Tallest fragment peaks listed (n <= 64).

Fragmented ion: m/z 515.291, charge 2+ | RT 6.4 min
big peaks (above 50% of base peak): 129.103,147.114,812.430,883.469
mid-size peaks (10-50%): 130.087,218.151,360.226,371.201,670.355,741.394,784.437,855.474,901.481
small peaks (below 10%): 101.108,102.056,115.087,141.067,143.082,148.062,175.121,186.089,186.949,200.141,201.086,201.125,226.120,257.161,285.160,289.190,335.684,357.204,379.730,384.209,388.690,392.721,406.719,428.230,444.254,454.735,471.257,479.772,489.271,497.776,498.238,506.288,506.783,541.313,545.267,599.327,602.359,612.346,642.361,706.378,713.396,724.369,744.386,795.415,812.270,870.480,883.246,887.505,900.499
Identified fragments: 147.114: y1; 218.151: y2; 289.190: y3; 360.226: y4; 489.271: y5; 602.359: y6; 379.730: y7++; 887.505: y8; 444.254: y8++; 479.772: y9++; 143.082: b2; 428.230: b4; 541.313: b5; 670.355: b6; 335.684: b6++; 741.394: b7; 371.201: b7++; 812.430: b8; 406.719: b8++; 883.469: b9; 129.103: y1-H2O; 130.087: y1-NH3; 200.141: y2-H2O; 201.125: y2-NH3; 471.257: y5-H2O; 870.480: y8-NH3; 724.369: b7-NH3; 115.087: a2; 642.361: a6; 713.396: a7; 784.437: a8; 855.474: a9; 506.288: precursor-H2O++; 506.783: precursor-NH3++; 201.086: int AE; 101.108: imm. K; 102.056: imm. E
Matches: {"AAERIEAAAK": "almost certain, 99%"}
Modified residues: none | Chemical formula: C43H76N14O15 | Monoisotopic mass: 1028.5615 Da | Cleavages seen: 9 of 9 | Protein match: Acyltransferase (C3Y92_15525, A0A4P6HMX0) | Measured neutral mass: 1028.567 Da | Residues the ladder does not order: none

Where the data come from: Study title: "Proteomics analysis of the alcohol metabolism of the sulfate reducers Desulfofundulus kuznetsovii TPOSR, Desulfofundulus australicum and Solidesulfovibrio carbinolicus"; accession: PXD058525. The proteins underwent trypsin digestion. MS2 spectra: HCD, acquired on Orbitrap Exploris 480.